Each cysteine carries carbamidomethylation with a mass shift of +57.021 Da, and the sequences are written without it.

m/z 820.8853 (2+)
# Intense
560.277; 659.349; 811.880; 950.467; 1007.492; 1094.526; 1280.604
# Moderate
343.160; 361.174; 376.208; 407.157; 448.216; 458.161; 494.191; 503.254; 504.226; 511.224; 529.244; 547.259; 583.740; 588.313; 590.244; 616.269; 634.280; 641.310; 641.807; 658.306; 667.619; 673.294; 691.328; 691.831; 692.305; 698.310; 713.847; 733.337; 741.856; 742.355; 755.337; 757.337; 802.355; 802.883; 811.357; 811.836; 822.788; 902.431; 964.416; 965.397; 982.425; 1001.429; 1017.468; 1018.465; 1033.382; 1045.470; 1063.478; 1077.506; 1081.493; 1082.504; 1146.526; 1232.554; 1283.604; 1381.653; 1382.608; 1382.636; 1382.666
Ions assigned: 343.160 = b(4)-H2O, 361.174 = b(4), 503.254 = y(5), 529.244 = b(5)-H2O, 547.259 = b(5), 560.277 = y(6), 616.269 = b(6)-H2O, 634.280 = b(6), 659.349 = y(7), 673.294 = b(7)-H2O, 691.328 = y(13)^2, 691.831 = y(13)^2 isotope, 733.337 = y(14)-NH3^2, 741.856 = y(14)^2, 742.355 = y(14)^2 isotope, 811.880 = p-H2O^2, 950.467 = y(9), 964.416 = b(9)-H2O, 965.397 = b(9)-NH3, 982.425 = b(9), 1007.492 = y(10), 1063.478 = b(10)-H2O, 1077.506 = y(11)-NH3, 1081.493 = b(10), 1094.526 = y(11), 1280.604 = y(12), 1381.653 = y(13), 1382.666 = y(13) isotope
Sequence: SATTWSGQYVGGAEAR
Confidence: 99%
Elemental formula: C70H105N21O25
Theoretical neutral mass: 1639.7590 Da
Backbone bonds with an ion: 9 of 15
Protein's organism: Streptomyces avidinii
Neutral mass: 1639.756 Da
Termini: one end was not made by the enzyme

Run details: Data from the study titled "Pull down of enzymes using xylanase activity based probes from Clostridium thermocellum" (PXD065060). The sample comes from Acetivibrio thermocellus DSM 2360. Sample details: strain: DSM 2360; material: secretome; medium: MTC medium with cellobiose. For digestion, trypsin was used. The spectra were recorded on timsTOF HT.